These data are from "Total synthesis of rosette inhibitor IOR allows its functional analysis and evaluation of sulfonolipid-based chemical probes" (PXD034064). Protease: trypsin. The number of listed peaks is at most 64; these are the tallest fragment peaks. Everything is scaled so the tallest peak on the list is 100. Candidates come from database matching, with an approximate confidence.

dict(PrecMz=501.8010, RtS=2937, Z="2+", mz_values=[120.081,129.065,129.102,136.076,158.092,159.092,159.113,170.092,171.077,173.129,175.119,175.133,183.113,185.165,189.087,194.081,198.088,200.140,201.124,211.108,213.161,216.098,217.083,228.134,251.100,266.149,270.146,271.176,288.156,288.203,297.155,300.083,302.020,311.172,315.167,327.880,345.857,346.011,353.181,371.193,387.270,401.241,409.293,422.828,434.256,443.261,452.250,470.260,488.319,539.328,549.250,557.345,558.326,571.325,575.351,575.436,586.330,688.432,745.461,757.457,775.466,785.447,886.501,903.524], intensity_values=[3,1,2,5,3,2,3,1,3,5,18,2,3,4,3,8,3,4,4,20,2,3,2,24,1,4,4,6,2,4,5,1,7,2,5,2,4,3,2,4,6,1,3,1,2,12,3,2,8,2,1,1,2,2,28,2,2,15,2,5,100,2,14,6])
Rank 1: VQSLSTVLR, probability 99%
Theoretical neutral mass: 1001.5869 Da | Precursor error: +0.5 ppm | Observed mass: 1001.587 Da | Order not shown by the fragments: none
Ion assignments:
* 158.092 = y1-NH3
* 171.077 = internal ST-H2O
* 173.129 = internal SL-CO
* 175.119 = y1
* 183.113 = internal SL-H2O
* 185.165 = internal VL-CO
* 189.087 = internal ST
* 198.088 = internal QS-H2O
* 200.140 = a2
* 201.124 = internal SL
* 211.108 = b2-NH3
* 213.161 = internal VL
* 216.098 = internal QS
* 228.134 = b2
* 270.146 = internal SLS-H2O
* 271.176 = y2-NH3
* 288.156 = internal SLS
* 288.203 = y2
* 297.155 = b3-H2O
* 315.167 = b3
* 387.270 = y3
* 401.241 = internal LSTV
* 443.261 = y8-H2O++
* 488.319 = y4
* 557.345 = y5-H2O
* 558.326 = y5-NH3
* 575.351 = y5
* 688.432 = y6
* 757.457 = y7-H2O
* 775.466 = y7
* 886.501 = y8-NH3
* 903.524 = y8